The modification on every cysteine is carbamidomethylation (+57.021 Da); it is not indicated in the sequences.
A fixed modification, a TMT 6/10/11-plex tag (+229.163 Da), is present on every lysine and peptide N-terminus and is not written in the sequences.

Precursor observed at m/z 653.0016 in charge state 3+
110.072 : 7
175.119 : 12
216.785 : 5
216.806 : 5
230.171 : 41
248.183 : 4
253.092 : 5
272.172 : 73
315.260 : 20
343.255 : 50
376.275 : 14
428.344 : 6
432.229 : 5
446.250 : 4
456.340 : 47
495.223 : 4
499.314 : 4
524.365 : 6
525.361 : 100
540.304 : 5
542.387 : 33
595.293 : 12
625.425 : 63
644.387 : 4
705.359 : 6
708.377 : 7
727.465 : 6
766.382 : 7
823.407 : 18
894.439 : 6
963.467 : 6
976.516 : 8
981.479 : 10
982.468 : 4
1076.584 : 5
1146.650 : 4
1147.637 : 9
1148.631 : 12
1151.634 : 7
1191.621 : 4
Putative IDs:
1. SDYIN(deam)ASPIIEHDPR | 99%
Modified residues: deamidation on N5
Theoretical neutral mass: 1955.9792 Da
Intensity explained: 35%
Source protein: Receptor-type tyrosine-protein phosphatase-like N (Ptprn, Q63259)
Location: 766-780
Organism: Rattus norvegicus
Measured neutral mass: 1955.983 Da
Assigned peaks:
y1 175.12
y2 272.17
y6 766.38
y8 976.52
b2 432.23
b3 595.29
b4 708.38
b5 823.41
b6 894.44
b7 981.48
b9 1191.62
b7-H2O 963.47
IEHD internal 495.22
PIIEHD internal 705.36
H immonium 110.07
intact tag 230.17

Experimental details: This one is from Rattus norvegicus. The sample: material: adenohypophysis; multiplexed conditions: negative control and GnRH (gonadorelin) treated. Digestion protease: trypsin. The mass spectrometer used was Q Exactive HF, with HCD as the fragmentation method.